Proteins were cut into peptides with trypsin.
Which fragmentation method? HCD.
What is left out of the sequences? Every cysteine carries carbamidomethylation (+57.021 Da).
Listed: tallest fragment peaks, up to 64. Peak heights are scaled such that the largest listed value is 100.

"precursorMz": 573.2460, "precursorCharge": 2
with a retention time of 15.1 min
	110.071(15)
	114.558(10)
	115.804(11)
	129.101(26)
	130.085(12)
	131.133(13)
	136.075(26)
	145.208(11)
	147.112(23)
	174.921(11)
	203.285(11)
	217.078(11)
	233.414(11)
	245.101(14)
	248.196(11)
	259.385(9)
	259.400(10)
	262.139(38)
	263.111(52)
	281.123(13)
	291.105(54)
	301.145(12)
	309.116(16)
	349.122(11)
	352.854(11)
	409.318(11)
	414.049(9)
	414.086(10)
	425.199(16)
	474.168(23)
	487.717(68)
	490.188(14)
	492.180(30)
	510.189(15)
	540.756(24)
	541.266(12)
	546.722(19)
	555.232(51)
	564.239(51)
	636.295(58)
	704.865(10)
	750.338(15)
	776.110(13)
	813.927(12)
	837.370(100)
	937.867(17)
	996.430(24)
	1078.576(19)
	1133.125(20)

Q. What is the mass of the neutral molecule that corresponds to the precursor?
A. With 1.00728 as the proton mass, (m/z − 1.00728) × 2 = 1144.477 Da.

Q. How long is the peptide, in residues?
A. Peptide length = 9 residues.

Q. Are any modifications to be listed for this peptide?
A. Yes, report acetylation on the N-terminus.

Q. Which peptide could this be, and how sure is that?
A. (ac)-EHSNPNYDK, near certain

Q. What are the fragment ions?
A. 837.370 = y7, 487.717 = y8^2, 636.295 = y5, 291.105 = b2-18, 564.239 = prec-18^2, 262.139 = y2, 492.180 = b4-18, 129.101 = y1-18, 136.075 = immonium Y, 147.112 = y1, 309.116 = b2, 425.199 = y3, 510.189 = b4, 110.071 = immonium H, 750.338 = y6, 490.188 = PNYD internal, 281.123 = a2, 130.085 = y1-17